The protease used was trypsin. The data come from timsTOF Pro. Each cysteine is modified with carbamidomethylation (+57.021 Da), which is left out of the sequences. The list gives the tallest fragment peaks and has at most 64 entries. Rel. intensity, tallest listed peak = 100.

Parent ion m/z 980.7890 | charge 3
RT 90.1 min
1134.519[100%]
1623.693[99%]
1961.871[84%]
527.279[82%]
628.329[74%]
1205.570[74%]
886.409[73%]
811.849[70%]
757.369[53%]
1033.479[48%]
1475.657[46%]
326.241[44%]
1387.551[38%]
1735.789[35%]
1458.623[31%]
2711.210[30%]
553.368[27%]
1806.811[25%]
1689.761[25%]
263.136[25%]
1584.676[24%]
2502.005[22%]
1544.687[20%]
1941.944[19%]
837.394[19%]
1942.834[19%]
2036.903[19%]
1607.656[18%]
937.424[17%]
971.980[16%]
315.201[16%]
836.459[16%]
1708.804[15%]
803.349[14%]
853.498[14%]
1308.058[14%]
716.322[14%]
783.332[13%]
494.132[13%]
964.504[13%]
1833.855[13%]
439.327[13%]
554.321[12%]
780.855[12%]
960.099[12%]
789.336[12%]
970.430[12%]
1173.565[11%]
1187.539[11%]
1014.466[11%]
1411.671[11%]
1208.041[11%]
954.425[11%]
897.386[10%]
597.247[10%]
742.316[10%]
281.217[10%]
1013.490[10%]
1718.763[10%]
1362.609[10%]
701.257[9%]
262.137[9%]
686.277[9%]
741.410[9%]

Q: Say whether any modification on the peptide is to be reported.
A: Modified: yes (oxidation on M9 and oxidation on M13).

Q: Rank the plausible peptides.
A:
1. VIILNNWEM[+15.9949]CADM[+15.9949]LATFEETPDPAK, 99%

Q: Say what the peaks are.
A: y3 (315.201), b3 (326.241), b4 (439.327), int M[+15.9949]CAD (494.132), y5 (527.279), b5 (553.368), y6 (628.329), y7 (757.369), b7-NH3 (836.459), b7 (853.498), y8 (886.409), y16-H2O++ (897.386), y9 (1033.479), y10 (1134.519), y11-H2O (1187.539), y11 (1205.570), y22++ (1308.058), b12-NH3 (1458.623), b12 (1475.657), b14-NH3 (1718.763), b14 (1735.789), b15 (1806.811), b17-H2O (2036.903), y21 (2502.005)

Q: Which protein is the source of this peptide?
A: Plasma retinol-binding protein II (rbp4, A0A8C9X4P9, Sander lucioperca), residues 76 to 100.

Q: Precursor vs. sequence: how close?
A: The calculated m/z is 980.7870, so the error is +2.1 ppm.

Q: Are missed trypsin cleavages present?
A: No missed cleavages.